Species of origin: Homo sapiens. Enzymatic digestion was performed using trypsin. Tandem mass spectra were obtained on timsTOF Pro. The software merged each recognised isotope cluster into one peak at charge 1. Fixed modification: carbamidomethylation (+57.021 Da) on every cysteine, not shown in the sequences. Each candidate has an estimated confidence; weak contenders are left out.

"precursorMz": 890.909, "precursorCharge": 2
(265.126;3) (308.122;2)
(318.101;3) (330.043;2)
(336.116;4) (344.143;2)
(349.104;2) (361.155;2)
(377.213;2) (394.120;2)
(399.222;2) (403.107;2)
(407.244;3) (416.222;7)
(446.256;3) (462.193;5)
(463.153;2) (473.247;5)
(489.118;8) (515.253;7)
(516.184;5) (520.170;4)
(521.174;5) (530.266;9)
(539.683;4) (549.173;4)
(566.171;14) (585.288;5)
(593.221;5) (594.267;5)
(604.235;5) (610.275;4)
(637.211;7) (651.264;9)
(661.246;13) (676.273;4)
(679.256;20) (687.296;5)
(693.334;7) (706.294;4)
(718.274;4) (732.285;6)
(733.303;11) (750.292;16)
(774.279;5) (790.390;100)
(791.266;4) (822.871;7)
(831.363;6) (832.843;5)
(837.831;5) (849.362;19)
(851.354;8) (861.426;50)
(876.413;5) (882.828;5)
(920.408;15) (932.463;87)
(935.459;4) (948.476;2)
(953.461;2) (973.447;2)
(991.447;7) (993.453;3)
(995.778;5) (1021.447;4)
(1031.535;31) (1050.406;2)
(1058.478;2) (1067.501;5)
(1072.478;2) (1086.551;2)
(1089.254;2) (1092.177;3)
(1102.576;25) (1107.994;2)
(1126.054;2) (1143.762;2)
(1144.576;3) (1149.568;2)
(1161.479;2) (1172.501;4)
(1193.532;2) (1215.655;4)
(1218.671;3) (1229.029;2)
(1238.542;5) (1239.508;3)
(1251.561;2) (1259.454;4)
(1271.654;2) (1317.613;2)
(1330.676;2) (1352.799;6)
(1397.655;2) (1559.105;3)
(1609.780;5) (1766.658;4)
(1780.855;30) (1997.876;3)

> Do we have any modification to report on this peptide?
Yes. On the peptide: deamidation on N4.

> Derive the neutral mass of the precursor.
It comes to 1779.803 Da, via (m/z − 1.00728) × 2.

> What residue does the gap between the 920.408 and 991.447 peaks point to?
The observed gap, 71.039, agrees with the residue mass of alanine (A), 71.037.

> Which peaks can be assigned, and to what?
mz,ion
416.22,y4
473.25,y5
530.27,y6
693.33,y7
790.39,y8
861.43,y9
932.46,y10
1031.54,y11
1102.58,y12
1215.66,y13
1330.68,y14
336.12,b3
566.17,b5
679.26,b6
750.29,b7
849.36,b8
920.41,b9
991.45,b10
1251.56,b12
661.25,b6-H2O
732.29,b7-H2O
831.36,b8-H2O
308.12,a3
651.26,a6
399.22,int(DIAV)

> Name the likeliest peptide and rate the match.
DGYN[Deamidated]DIAVAAPYGGPSGR
Conf.: near certain

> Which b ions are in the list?
b3, b5, b6, b7, b8, b9, b10 and b12.